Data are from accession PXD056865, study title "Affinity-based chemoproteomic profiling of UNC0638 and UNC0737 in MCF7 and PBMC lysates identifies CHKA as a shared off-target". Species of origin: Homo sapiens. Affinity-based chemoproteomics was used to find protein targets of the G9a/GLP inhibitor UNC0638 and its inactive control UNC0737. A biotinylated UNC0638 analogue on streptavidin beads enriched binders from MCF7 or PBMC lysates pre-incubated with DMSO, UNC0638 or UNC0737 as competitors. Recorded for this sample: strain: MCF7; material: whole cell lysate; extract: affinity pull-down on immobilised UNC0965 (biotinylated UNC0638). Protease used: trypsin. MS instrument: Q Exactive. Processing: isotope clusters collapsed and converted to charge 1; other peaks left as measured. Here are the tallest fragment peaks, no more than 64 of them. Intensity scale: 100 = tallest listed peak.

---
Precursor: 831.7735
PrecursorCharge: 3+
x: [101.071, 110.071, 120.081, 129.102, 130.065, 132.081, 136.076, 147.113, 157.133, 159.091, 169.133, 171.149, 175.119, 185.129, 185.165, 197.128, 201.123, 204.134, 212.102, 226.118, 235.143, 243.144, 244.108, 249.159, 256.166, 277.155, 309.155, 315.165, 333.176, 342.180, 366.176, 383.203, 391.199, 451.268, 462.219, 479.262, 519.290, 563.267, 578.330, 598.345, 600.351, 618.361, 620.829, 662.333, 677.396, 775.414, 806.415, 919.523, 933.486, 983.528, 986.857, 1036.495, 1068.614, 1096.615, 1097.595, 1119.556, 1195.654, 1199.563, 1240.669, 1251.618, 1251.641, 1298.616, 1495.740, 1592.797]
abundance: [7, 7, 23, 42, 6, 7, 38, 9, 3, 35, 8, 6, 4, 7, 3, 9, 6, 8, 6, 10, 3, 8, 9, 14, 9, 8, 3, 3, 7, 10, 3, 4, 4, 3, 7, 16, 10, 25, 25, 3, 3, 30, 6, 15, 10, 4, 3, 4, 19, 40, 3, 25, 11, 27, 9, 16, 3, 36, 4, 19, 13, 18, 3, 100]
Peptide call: LYNKVPPNGLVVYCGTIVTEEGK, 0.99
PTMs: none | Elemental formula: C113H181N27O34S | Intensity explained: 58% | Backbone bonds with an ion: 17 of 22 | Protein match: Eukaryotic peptide chain release factor subunit 1 (ETF1, P62495) | Position in protein: 84-106 | Species: Homo sapiens | Precursor neutral mass: 2492.299 Da | Order taken from the database: L1-Y2, P6-G9, G15-T16
Identified fragments: 129.102 -> y1-H2O; 983.528 -> b9; 136.076 -> Y immonium; 1199.563 -> y11; 618.361 -> b5; 1096.615 -> b10; 563.267 -> y5; 1036.495 -> y10; 578.330 -> int PPNGLV; 933.486 -> y9; 1298.616 -> y12; 479.262 -> int PPNGL; 662.333 -> y6; 249.159 -> a2; 1068.614 -> a10; 519.290 -> b4; 147.113 -> y1; 197.128 -> int VP; 169.133 -> int VP-CO; 204.134 -> y2; 243.144 -> int NK; 277.155 -> b2; 333.176 -> y3; 462.219 -> y4; 212.102 -> int PN; 201.123 -> int VT; 391.199 -> b3; 775.414 -> y7; 315.165 -> y3-H2O; 600.351 -> b5-H2O; 366.176 -> int PPNG; 309.155 -> int PPN; 598.345 -> b11++